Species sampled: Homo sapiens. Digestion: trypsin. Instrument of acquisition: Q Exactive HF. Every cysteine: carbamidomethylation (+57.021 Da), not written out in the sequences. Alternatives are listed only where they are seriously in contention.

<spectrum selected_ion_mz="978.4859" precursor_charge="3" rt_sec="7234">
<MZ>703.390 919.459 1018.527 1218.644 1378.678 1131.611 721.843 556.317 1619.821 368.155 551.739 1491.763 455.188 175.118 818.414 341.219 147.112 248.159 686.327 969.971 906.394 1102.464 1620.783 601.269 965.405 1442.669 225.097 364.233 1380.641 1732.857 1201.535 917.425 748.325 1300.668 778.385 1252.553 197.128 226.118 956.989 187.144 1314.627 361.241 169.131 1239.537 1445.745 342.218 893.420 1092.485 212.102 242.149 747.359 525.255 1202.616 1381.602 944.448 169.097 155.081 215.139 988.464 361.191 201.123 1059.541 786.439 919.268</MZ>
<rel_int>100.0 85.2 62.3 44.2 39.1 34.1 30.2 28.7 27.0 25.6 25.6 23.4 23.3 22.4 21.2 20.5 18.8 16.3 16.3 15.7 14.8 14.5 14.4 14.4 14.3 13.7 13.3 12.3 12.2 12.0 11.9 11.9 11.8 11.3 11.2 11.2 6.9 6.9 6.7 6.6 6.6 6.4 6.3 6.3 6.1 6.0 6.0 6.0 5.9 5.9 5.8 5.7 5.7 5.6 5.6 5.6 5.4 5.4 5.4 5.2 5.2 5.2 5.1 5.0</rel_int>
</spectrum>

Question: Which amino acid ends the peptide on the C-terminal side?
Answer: R, that is, arginine.

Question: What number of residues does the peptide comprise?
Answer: 26 residues long.

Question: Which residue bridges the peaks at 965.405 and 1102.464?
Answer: Taking the difference yields 137.059, in agreement with histidine (H), residue mass 137.059.

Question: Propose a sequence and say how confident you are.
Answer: TEHSPFHEHVLGALCSLVTDFPQGVR 99%

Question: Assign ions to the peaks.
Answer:
mz,ion
175.118,y(1)
201.123,int(SL)
225.097,int(HS)
226.118,int(PQ)
242.149,int(LGA)
341.219,int(VLGA)
368.155,b(3)
455.188,b(4)
551.739,b(9)++
556.317,y(5)
601.269,b(10)++
686.327,b(12)++
703.390,y(6)
721.843,b(13)++
747.359,int(PFHEHV)
778.385,b(14)++
818.414,y(7)
919.459,y(8)
965.405,b(8)
1018.527,y(9)
1102.464,b(9)
1131.611,y(10)
1201.535,b(10)
1218.644,y(11)
1314.627,b(11)
1378.678,y(12)
1442.669,b(13)
1491.763,y(13)
1619.821,y(15)

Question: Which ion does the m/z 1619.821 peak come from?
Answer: It is y(15) at m/z 1619.821: the last 15 residues (GALCSLVTDFPQGVR), charge 1+.

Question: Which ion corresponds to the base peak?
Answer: m/z 703.390 is identified as y(6), representing the last 6 residues (FPQGVR), charge 1+.

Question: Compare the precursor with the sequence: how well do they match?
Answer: That is an error of +2.3 ppm, since the calculated m/z is 978.4836.

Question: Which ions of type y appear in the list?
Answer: y1, y5, y6, y7, y8, y9, y10, y11, y12, y13 and y15.